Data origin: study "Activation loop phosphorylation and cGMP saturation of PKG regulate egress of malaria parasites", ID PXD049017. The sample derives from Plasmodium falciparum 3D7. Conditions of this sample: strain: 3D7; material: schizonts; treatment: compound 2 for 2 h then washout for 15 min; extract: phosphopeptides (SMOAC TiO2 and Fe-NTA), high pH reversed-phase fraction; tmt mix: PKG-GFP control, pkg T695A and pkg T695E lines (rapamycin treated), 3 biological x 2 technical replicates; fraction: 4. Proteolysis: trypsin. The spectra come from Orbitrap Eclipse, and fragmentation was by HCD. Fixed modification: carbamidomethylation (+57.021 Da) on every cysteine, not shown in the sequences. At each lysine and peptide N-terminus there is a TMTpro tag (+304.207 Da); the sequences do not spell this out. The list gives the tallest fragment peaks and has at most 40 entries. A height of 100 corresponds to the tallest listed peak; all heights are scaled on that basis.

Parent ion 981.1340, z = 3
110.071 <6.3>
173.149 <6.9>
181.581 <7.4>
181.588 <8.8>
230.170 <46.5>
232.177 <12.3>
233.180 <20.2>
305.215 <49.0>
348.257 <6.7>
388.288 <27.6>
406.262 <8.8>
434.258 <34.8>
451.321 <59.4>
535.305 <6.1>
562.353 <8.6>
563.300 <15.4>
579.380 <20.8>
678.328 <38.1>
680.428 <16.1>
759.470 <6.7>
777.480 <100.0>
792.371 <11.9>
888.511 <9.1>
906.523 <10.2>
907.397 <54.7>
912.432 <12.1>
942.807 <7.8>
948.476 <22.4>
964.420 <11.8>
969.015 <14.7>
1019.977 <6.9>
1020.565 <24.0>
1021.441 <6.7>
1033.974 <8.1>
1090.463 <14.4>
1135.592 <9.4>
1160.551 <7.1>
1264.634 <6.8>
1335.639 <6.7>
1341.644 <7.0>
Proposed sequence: EEDNDGGS(ph)GKEDNEPTQK 99%
Modifications: phosphorylation on S8 | Calculated mass: 2940.3808 Da | Mass error: -0.2 ppm | Share of listed intensity explained: 77% | Bonds covered: 15 of 17 | Residues whose order the peaks leave open: S8-K10
Fragment matches: y1 (451.321) | y2 (579.380) | y3 (680.428) | y4 (777.480) | y5 (906.523) | y6 (1020.565) | y7 (1135.592) | y8 (1264.634) | b1 (434.258) | b2 (563.300) | b3 (678.328) | b4 (792.371) | b5 (907.397) | b6 (964.420) | b7 (1021.441) | y2-NH3 (562.353) | y4-H2O (759.470) | y5-H2O (888.511) | y13-H3PO4^2 (969.015) | b8-H3PO4 (1090.463) | b12-H3PO4^2 (912.432) | b14-H3PO4^2 (1033.974) | a1 (406.262) | a2 (535.305) | prec-H3PO4^3 (948.476) | cleaved tag (305.215)